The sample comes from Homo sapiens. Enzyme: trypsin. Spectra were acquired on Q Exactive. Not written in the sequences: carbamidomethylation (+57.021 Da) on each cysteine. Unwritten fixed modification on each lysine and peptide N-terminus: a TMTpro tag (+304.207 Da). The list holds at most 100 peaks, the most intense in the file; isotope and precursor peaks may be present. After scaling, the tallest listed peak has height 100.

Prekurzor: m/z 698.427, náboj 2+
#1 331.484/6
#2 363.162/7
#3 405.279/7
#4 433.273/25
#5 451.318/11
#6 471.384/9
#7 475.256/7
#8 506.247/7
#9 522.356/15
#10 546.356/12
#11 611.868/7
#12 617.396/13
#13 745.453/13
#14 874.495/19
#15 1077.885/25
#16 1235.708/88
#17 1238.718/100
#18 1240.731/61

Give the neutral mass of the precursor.
Mass (neutral) 1394.839 Da, computed as (m/z − 1.00728) × 2.

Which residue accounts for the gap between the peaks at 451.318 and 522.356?
The gap equals 71.038 and corresponds to alanine (A), which has a residue mass of 71.037.

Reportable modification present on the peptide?
No, nothing to report.

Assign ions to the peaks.
451.32: y1
522.36: y2
433.27: b1
546.36: b2
617.40: b3
745.45: b4
874.50: b5
405.28: a1

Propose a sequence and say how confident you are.
QLAQEAK
Probability: 0.85
Lower-ranked matches: IQAGAEAK 0.10

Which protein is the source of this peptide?
Formin-like protein 3 (FMNL3, Q8IVF7), residues 946 to 952.

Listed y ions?
y1 and y2.

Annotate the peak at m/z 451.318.
The peak at m/z 451.318 is assigned to y1, which represents the last residue (K), charge 1+.

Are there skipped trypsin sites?
None present.